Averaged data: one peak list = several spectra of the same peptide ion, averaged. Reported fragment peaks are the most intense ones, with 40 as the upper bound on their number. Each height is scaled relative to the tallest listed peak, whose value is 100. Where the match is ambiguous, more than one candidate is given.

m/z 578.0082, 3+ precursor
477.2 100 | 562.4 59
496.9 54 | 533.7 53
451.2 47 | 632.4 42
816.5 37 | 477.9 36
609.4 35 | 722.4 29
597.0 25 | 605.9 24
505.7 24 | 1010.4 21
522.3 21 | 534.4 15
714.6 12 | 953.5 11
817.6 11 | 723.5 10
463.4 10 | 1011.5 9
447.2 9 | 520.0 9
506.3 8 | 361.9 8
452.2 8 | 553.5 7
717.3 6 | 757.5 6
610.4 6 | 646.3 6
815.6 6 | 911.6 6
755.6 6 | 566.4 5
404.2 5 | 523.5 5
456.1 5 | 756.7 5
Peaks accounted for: y1 at 451.2 | y2 at 522.3 | y3 at 609.4 | y4 at 722.4 | y4 2+ at 361.9 | b5 at 911.6 | b5 2+ at 456.1 | b6 at 1010.4 | b6 2+ at 505.7 | b7 2+ at 562.4 | b8 2+ at 605.9 | b5-H2O 2+ at 447.2 | b6-H2O 2+ at 496.9 | b7-H2O 2+ at 553.5 | b8-H2O 2+ at 597.0 | b9-H2O 2+ or y9 2+ at 632.4 | y1 13C at 452.2 | y2 13C at 523.5 | y3 13C at 610.4 | y4 13C at 723.5 | b6 13C at 1011.5
Interpretation: (itraq8)-YDLNTVISAK(itraq8)
Assignment confidence: fairly confident, 90%
Other contenders: (itraq8)-Q(pyro)TEAVPPIASK(itraq8) (doubtful, 5%)
Different peptides fit this precursor.
PTMs: an iTRAQ 8-plex tag on the N-terminus and an iTRAQ 8-plex tag on K10; Theoretical neutral mass: 1731.0028 Da; Intensity explained: 57%; Bond coverage: 5 of 9

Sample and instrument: Sample species: Arabidopsis thaliana. The fragments were produced by CID. Expect fragment mass errors of up to 0.5 m/z.